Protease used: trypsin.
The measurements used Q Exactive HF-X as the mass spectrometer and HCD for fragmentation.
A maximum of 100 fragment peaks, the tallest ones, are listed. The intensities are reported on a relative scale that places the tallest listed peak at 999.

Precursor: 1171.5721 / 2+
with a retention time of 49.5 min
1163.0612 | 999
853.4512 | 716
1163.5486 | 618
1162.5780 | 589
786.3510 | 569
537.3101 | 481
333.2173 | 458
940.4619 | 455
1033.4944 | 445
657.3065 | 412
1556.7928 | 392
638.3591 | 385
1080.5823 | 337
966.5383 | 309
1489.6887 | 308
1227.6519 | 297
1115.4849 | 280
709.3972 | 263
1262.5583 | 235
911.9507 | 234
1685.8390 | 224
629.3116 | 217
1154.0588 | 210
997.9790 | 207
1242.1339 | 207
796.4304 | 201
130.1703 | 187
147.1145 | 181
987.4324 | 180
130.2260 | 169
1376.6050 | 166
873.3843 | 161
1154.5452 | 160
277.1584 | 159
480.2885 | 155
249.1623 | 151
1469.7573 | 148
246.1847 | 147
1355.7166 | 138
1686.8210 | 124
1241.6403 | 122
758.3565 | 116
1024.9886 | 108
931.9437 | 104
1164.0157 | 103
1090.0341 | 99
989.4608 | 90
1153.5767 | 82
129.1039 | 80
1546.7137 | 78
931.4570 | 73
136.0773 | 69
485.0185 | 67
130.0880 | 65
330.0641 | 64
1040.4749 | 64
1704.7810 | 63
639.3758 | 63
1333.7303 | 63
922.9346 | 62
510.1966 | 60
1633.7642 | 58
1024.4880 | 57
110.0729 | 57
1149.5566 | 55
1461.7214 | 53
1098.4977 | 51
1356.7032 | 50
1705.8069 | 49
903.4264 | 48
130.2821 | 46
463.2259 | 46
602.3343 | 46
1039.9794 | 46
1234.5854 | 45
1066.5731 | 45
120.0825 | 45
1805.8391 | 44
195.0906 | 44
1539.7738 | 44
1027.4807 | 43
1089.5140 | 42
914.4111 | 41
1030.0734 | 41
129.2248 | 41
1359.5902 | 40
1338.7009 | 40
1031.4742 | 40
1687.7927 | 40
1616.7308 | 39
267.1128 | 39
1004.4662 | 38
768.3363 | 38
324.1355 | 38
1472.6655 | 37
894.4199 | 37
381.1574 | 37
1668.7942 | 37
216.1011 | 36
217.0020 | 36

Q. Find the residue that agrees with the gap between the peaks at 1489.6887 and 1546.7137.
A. A residue mass of 57.0215, that of glycine (G), matches the observed gap of 57.0250.

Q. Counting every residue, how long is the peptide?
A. 22 residues in total.

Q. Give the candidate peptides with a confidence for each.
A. YLADGHESNQFNLGSATGFSVK
Reliability: 99%

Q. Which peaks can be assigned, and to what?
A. 110.0729 imm. H, 120.0825 imm. F, 129.1039 y1-H2O, 130.0880 y1-NH3, 136.0773 imm. Y, 147.1145 y1, 195.0906 internal-GH, 216.1011 internal-GSA, 246.1847 y2, 249.1623 a2, 267.1128 internal-HE, 277.1584 b2, 324.1355 internal-GHE, 333.2173 y3, 381.1574 internal-ADGH, 463.2259 b4, 480.2885 y4, 537.3101 y5, 629.3116 a6, 638.3591 y6, 657.3065 b6, 709.3972 y7, 758.3565 a7, 768.3363 b7-H2O, 786.3510 b7, 796.4304 y8, 853.4512 y9, 873.3843 b8, 894.4199 b17-H2O++, 903.4264 b17++, 911.9507 y17++, 931.4570 y18-H2O++, 931.9437 y18-NH3++, 940.4619 y18++, 966.5383 y10, 987.4324 b9, 989.4608 y19-NH3++, 997.9790 y19++, 1024.4880 y20-H2O++, 1024.9886 y20-NH3++, 1033.4944 y20++, 1039.9794 b20-H2O++, 1040.4749 b20-NH3++, 1080.5823 y11, 1089.5140 b21-H2O++, 1090.0341 y21++, 1115.4849 b10, 1163.0612 p-NH3++, 1227.6519 y12, 1262.5583 b11, 1355.7166 y13, 1376.6050 b12, 1469.7573 y14, 1472.6655 b13-NH3, 1489.6887 b13, 1539.7738 y15-NH3, 1546.7137 b14, 1556.7928 y15, 1616.7308 b15-NH3, 1668.7942 y16-NH3, 1685.8390 y16, 1704.7810 b16, 1805.8391 b17